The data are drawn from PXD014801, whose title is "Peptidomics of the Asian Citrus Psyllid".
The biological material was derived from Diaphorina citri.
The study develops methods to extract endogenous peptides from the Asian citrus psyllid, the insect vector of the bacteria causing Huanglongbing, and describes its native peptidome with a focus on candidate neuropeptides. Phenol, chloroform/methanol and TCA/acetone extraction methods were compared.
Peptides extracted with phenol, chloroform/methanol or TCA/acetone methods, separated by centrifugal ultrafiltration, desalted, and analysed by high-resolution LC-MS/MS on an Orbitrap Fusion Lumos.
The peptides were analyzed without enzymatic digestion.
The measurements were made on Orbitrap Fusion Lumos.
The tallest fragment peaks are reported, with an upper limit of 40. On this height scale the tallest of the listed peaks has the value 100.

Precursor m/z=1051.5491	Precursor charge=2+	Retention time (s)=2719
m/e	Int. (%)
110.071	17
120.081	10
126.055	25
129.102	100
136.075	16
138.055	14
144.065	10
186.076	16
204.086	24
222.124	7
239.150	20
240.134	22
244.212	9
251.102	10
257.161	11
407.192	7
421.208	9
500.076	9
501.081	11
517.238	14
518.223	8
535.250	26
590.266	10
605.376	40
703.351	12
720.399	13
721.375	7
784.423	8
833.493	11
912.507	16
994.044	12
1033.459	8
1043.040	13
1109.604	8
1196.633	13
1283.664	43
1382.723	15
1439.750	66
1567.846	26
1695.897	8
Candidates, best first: {"DYKQKGVSSFEIDFIRAV": 0.99}
Elemental formula: C96H148N24O29
Calculated monoisotopic mass: 2101.0844 Da
Intensity explained: 57%
Bonds covered: 11 of 17
Protein: Uncharacterized protein C9E9.15-like (LOC103524034, A0A1S3DTK5)
Location: 202-219
Measured neutral mass: 2101.084 Da
Order not fixed by the main ion series: G6-V7, F10-E11, F14-V18
Assignments:
- 1439.75: y13
- 1283.66: y11
- 605.38: y5
- 1567.85: y14
- 535.25: b4
- 136.08: imm. Y
- 912.51: y16^2
- 1382.72: b12
- 517.24: b4-H2O
- 720.40: y6
- 1196.63: y10
- 1043.04: prec-NH3^2
- 703.35: b6-NH3
- 994.04: y17^2
- 833.49: y7
- 257.16: int KQ
- 251.10: a2
- 120.08: imm. F
- 421.21: int VSSF
- 518.22: b4-NH3
- 1695.90: y15
- 784.42: y14^2
- 1109.60: y9
- 407.19: b3